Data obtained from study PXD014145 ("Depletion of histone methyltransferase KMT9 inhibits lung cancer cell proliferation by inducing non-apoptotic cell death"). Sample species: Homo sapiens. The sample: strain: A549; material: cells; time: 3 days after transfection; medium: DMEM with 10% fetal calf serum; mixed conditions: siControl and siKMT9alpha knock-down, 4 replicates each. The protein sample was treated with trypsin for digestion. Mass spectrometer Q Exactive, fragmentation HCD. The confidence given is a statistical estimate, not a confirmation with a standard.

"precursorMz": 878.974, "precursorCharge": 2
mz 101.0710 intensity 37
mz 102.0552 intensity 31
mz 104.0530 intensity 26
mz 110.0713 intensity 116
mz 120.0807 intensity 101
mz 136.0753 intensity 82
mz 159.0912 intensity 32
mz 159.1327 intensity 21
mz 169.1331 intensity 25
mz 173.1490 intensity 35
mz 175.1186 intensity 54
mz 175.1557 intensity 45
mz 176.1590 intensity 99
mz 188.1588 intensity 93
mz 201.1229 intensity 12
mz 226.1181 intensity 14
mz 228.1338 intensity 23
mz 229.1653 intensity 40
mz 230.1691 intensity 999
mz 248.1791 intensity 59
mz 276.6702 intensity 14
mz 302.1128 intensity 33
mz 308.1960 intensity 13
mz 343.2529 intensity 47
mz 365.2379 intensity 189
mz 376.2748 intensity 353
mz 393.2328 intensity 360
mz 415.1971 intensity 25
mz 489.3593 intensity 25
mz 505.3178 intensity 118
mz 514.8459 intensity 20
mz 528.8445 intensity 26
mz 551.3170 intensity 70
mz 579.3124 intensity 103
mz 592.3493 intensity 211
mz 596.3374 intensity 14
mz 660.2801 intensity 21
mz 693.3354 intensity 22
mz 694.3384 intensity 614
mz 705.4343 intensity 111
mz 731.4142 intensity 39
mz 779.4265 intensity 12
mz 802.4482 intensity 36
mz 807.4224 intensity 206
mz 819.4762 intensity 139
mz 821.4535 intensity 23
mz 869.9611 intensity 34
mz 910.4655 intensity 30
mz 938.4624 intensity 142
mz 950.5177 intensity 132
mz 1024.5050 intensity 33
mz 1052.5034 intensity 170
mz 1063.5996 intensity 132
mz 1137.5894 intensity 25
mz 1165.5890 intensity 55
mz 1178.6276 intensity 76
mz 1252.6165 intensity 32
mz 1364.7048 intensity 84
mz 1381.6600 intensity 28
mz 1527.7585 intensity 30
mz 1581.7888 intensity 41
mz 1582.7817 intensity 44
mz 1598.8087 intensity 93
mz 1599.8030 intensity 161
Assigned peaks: 230.1691 = tag ion, 694.3384 = b3, 393.2328 = b1, 376.2748 = y1, 592.3493 = y3, 807.4224 = b4, 365.2379 = a1, 1052.5034 = b6, 938.4624 = b5, 819.4762 = y5, 950.5177 = y6, 1063.5996 = y7, 505.3178 = y2, 705.4343 = y4, 579.3124 = b2, 1364.7048 = y9, 136.0753 = Y immonium, 1178.6276 = y8, 551.3170 = a2, 1165.5890 = b7, 802.4482 = y5-NH3, 869.9611 = precursor-H2O²⁺, 1024.5050 = a6, 302.1128 = int(WD), 1252.6165 = b8, 159.0912 = W immonium, 102.0552 = E immonium, 910.4655 = a5, 1381.6600 = b9, 104.0530 = M immonium, 1137.5894 = a7, 415.1971 = int(WDL), 228.1338 = int(NL), 201.1229 = int(LS), 779.4265 = a4
Best hit: (+229.16)-YWDLMNLSEK(+229.16)
How sure: 99%
Mods: a TMT 6/10/11-plex tag on the N-terminus and a TMT 6/10/11-plex tag on K10; Elemental formula: C75[13C]8H127N15[15N]2O22S; Theoretical neutral mass: 1755.9271 Da; Protein's organism: Homo sapiens; Neutral mass: 1755.933 Da; Residues whose order the peaks leave open: none